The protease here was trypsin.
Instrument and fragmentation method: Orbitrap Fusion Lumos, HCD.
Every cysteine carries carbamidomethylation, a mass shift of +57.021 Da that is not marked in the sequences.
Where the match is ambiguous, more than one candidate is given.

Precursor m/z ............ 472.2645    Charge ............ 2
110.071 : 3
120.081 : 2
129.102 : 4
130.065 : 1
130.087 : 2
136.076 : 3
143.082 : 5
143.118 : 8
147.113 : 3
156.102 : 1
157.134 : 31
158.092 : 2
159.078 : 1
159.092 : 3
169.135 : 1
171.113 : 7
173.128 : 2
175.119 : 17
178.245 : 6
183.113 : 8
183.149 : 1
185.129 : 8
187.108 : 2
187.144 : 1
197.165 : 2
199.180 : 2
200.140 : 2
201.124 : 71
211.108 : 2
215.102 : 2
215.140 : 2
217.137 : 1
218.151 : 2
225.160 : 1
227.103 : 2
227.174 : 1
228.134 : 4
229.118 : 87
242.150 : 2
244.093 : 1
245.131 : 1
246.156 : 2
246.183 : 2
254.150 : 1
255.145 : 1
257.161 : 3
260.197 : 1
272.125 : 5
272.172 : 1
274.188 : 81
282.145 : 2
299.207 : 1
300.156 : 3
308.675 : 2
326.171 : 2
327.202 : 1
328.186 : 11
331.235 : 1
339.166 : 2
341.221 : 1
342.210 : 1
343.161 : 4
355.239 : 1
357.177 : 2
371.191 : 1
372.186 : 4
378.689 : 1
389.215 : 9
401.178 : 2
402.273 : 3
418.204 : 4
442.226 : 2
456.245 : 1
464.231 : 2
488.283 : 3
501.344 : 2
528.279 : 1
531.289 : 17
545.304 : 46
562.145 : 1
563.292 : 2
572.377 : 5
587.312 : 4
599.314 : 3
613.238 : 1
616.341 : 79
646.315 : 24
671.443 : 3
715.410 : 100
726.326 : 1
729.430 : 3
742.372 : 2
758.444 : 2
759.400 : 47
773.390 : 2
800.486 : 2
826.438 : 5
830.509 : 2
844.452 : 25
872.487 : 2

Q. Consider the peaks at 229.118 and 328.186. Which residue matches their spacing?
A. The difference is 99.068, which corresponds to valine (V), residue mass 99.068.

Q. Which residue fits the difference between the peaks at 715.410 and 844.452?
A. Gap of 129.042 observed, consistent with residue mass 129.043 for glutamate (E).

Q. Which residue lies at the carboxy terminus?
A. R, arginine.

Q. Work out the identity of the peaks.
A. 175.12 -> y1, 274.19 -> y2, 389.22 -> y3, 488.28 -> y4, 545.30 -> y5, 616.34 -> y6, 308.68 -> y6++, 715.41 -> y7, 844.45 -> y8, 229.12 -> b2, 328.19 -> b3, 456.25 -> b5, 158.09 -> y1-NH3, 257.16 -> y2-NH3, 372.19 -> y3-NH3, 528.28 -> y5-NH3, 599.31 -> y6-NH3, 826.44 -> y8-H2O, 211.11 -> b2-H2O, 201.12 -> a2, 143.12 -> int. VA-CO, 171.11 -> int. VA, 187.11 -> int. VD-CO, 215.10 -> int. VD, 228.13 -> int. VAG, 282.15 -> int. EVA-H2O, 300.16 -> int. EVA, 327.20 -> int. VAGV, 343.16 -> int. AGVD, 357.18 -> int. EVAG

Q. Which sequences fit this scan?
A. {"VEVAGVDVR": "99%"}
Probably co-isolated: AAEVAVALAK [z=2] - 143.08 -> b2, 147.11 -> y1, 218.15 -> y2, 272.13 -> b3, 331.24 -> y3, 371.19 -> b4, 402.27 -> y4, 572.38 -> y6, 671.44 -> y7, 800.49 -> y8